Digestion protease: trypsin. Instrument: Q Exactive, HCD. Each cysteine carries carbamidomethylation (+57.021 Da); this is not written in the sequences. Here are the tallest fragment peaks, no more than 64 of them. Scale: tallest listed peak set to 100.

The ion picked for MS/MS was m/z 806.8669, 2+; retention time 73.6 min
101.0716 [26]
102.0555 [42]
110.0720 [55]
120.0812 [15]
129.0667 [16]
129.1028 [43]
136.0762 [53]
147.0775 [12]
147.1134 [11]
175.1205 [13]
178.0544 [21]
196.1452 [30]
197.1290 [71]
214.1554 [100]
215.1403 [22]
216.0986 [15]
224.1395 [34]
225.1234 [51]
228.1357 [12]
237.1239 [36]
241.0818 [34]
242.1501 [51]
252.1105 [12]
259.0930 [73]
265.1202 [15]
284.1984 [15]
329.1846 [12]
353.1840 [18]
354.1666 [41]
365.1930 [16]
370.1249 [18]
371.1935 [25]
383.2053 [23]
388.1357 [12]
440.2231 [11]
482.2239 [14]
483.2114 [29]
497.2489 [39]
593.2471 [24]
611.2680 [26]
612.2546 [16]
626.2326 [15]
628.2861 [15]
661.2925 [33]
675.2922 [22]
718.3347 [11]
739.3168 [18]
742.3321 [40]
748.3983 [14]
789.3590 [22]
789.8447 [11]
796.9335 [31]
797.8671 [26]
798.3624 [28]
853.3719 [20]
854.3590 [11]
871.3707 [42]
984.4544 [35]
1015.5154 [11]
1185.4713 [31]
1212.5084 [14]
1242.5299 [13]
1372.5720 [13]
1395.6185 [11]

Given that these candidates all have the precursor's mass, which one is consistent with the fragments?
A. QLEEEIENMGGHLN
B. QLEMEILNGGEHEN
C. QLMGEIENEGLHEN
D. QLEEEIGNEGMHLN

QLEEEIENMGGHLN, option A. Matched b and y ions: 10 for A, 3 for B, 1 for C and 6 for D.

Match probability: 99%
Fragment ions: a2 at 214.1554 | EE internal at 259.0930 | imm. H at 110.0720 | b2 at 242.1501 | b2-NH3 at 225.1234 | y8 at 871.3707 | imm. E at 102.0555 | b3-NH3 at 354.1666 | y7 at 742.3321 | y5 at 497.2489 | y9 at 984.4544 | b2-H2O at 224.1395 | EE-H2O internal at 241.0818 | b4-NH3 at 483.2114 | p-NH3++ at 798.3624 | a1 at 101.0716 | b5-H2O at 611.2680 | p-H2O++ at 797.8671 | b3 at 371.1935 | y3 at 383.2053 | b12-H2O++ at 675.2922 | y8-H2O at 853.3719 | b3-H2O at 353.1840 | EEE-H2O internal at 370.1249 | b5-NH3 at 612.2546 | y3-H2O at 365.1930 | y6 at 628.2861 | b4-H2O at 482.2239 | b11-H2O at 1212.5084 | y11 at 1242.5299 | GGH internal at 252.1105 | y2-H2O at 228.1357 | EEE internal at 388.1357 | y4 at 440.2231 | y8-NH3 at 854.3590